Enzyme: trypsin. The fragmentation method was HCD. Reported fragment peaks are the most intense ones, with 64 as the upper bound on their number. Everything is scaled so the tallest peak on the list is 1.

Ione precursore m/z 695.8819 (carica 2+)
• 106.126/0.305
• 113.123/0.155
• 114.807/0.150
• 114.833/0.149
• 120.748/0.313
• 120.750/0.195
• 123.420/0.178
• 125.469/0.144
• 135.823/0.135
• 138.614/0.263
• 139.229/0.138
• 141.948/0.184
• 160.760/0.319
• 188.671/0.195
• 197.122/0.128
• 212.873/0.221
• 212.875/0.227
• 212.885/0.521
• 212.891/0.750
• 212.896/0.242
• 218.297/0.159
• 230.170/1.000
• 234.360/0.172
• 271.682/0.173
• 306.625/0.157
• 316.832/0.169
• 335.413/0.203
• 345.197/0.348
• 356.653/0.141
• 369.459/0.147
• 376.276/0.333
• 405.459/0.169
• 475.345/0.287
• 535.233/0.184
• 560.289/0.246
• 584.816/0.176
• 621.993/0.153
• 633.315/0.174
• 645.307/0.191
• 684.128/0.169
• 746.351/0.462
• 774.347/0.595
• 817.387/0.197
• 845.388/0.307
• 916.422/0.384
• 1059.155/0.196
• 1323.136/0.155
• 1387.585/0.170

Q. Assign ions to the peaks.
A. {"cleaved tag": 230.170, "b(1)": 345.197, "y(1)": 376.276, "y(2)": 475.345, "a(3)": 560.289, "b(4)": 645.307, "a(5)": 746.351, "b(5)": 774.347, "a(6)": 817.387, "b(6)": 845.388, "b(7)": 916.422}

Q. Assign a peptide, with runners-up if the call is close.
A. [TMT6plex]-DNEGEAAVK[TMT6plex] (99%)

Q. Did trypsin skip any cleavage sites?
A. No missed sites.

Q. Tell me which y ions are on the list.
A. y1 and y2.

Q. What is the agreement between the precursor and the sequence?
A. The calculated m/z equals 695.8826; accordingly, the error equals -0.9 ppm.

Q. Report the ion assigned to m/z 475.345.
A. At m/z 475.345: y(2), corresponding to the last 2 residues (VK), charge 1+.